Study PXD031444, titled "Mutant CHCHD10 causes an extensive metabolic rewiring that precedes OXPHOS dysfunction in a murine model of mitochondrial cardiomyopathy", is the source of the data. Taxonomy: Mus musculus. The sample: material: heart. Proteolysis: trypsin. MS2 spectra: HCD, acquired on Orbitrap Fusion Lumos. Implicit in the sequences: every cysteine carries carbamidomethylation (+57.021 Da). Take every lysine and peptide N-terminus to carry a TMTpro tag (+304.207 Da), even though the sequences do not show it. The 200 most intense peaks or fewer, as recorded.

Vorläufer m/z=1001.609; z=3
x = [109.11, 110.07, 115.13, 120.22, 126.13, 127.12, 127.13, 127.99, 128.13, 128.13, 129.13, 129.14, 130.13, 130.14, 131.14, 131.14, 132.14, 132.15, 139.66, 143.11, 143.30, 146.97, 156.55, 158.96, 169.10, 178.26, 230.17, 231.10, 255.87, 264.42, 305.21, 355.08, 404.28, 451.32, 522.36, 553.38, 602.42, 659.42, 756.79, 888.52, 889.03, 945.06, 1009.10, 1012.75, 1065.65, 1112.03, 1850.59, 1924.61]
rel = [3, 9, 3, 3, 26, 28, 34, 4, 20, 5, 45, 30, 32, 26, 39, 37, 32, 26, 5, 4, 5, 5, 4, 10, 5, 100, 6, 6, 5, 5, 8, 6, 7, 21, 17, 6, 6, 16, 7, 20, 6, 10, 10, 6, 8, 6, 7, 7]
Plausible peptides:
* VVVKAPDEDTLIQLLTHAK: 0.99
PTMs: only the fixed ones | Chemical formula: C118[13C]21H235N27[15N]6O38 | Intensity explained: 71% | Cleavages seen: 10 of 18 | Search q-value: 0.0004 | From protein: Peptidyl-tRNA hydrolase 2, mitochondrial (Ptrh2, Q8R2Y8) | Protein positions: 118-136 | Neutral mass: 3001.805 Da
Assignments: tag reporter (129.13); tag reporter (131.14); tag reporter (131.14); tag reporter (127.13); tag reporter (130.13); tag reporter (132.14); tag reporter (129.14); tag reporter (127.12); tag reporter (130.14); tag reporter (126.13); tag reporter (132.15); y1 (451.32); b11++ (888.52); tag reporter (128.13); y2 (522.36); y3 (659.42); b13++ (1009.10); b12++ (945.06); immonium H (110.07); whole tag (305.21); b14++ (1065.65); b1 (404.28); b5++ (553.38); b11++ 13C (889.03); b3 (602.42); tag reporter (128.13)